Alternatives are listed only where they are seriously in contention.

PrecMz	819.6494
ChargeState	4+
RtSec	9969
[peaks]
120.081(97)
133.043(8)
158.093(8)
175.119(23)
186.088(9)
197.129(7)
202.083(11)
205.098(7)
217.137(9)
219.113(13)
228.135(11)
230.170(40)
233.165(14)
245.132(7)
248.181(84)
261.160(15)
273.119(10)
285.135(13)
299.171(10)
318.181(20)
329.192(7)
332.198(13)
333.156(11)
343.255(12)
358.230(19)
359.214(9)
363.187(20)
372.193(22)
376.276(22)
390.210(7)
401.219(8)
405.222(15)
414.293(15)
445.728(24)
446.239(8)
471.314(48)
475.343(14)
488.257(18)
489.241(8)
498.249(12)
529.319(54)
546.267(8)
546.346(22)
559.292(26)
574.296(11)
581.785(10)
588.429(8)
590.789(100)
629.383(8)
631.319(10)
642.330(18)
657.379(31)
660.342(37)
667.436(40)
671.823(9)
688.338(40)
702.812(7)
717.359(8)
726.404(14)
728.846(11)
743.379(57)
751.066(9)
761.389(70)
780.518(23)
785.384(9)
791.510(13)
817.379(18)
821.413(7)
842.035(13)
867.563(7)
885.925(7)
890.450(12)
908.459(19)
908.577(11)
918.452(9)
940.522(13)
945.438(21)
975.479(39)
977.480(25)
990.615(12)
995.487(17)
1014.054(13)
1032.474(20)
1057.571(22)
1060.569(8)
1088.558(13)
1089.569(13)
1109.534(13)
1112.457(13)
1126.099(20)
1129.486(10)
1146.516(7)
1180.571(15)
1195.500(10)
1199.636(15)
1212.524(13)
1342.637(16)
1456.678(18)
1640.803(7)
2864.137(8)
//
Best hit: [TMT6plex]-EEATTFSNAM[Oxidation]LFALNIMNSQEGGPSSQR
Certainty: 55%
Lower-ranked matches: [TMT6plex]-EEATTFSNAMLFALNIM[Oxidation]NSQEGGPSSQR 35%
Too few site-determining ions to place the modification firmly.
Species: Homo sapiens
Neutral mass: 3274.568 Da
Ion assignments for the leading candidate: imm. F = 120.081; y1-NH3 = 158.093; y1 = 175.119; cleaved tag = 230.170; int SNA = 273.119; int ALN = 299.171; int LFA = 332.198; b1 = 359.214; y3 = 390.210; int FALN = 446.239; b2 = 488.257; b3 = 559.292; y5 = 574.296; y6 = 631.319; b4-H2O = 642.330; b4 = 660.342; y7 = 688.338; b5-H2O = 743.379; b5 = 761.389; y8 = 817.379; b6-H2O = 890.450; b6 = 908.459; y9 = 945.438; b7-H2O = 977.480; b7 = 995.487; y10 = 1032.474; b8 = 1109.534; y11-NH3 = 1129.486; y11 = 1146.516; b9 = 1180.571

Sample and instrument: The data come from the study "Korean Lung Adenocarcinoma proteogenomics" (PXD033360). Sample species: Homo sapiens. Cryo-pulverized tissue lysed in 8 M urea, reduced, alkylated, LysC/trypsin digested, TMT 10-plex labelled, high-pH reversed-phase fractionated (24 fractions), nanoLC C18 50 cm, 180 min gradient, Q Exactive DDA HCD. Recorded for this sample: material: lung tissue; clinical group: never-smoker lung adenocarcinoma without EGFR or ALK alteration; extract: tryptic peptides, high-pH reversed-phase fraction, global proteome; fraction: 7. Proteolytic enzyme: trypsin. Instrument: Q Exactive; fragmentation: HCD.